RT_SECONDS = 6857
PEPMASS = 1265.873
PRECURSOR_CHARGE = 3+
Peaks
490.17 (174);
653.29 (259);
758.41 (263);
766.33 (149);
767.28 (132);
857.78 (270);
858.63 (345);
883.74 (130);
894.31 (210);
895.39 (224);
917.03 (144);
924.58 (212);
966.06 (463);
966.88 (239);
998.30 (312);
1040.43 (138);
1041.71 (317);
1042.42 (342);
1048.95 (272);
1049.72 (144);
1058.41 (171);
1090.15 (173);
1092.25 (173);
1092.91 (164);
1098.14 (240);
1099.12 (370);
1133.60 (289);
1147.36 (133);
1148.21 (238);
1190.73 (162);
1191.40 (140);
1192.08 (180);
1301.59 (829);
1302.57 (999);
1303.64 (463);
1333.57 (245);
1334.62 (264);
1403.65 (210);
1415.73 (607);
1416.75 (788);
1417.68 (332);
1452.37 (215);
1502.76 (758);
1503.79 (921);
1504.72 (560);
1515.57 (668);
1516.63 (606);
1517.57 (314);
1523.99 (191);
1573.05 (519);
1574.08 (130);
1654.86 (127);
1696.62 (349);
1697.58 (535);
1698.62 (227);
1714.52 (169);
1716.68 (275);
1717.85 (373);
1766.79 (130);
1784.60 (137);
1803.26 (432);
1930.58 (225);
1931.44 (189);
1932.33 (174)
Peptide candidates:
#1 [+229.1629]-YEEGES[+79.9663]EAES[+79.9663]ITSFMDVSNPFYQLYDTVR, very low
#2 [+229.1629]-Y[+79.9663]EEGESEAES[+79.9663]ITSFMDVSNPFYQLYDTVR, very low
#3 [+229.1629]-Y[+79.9663]EEGES[+79.9663]EAESITSFMDVSNPFYQLYDTVR, very low
#4 [+229.1629]-YEEGES[+79.9663]EAESIT[+79.9663]SFMDVSNPFYQLYDTVR, very low
The fragments leave the site open.
Neutral mass: 3794.597 Da
Peaks accounted for for the leading candidate: 490.17 -> y4, 653.29 -> y5, 766.33 -> y6, 894.31 -> y7, 924.58 -> y15²⁺, 966.06 -> b14-H2O²⁺, 998.30 -> y16²⁺, 1040.43 -> b15²⁺ or y8-NH3, 1041.71 -> y17²⁺, 1048.95 -> b16-H3PO4²⁺, 1092.25 -> y18²⁺, 1098.14 -> b16²⁺, 1133.60 -> b7, 1147.36 -> b17²⁺, 1191.40 -> b18²⁺, 1301.59 -> y10, 1333.57 -> b9, 1415.73 -> y11, 1502.76 -> y12, 1515.57 -> b23²⁺ or b11-H3PO4, 1573.05 -> y26²⁺, 1696.62 -> b12-H2O, 1714.52 -> b12, 1716.68 -> y14

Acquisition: Sample organism: Homo sapiens. Experimental condition: strain: HEK293T; material: cells; extract: phosphopeptide enrichment (Fe-NTA); fraction: 5. Digest: trypsin. The spectra come from Orbitrap Fusion Lumos, and fragmentation was by CID. Low-resolution MS/MS; allow 0.5 m/z on fragment masses.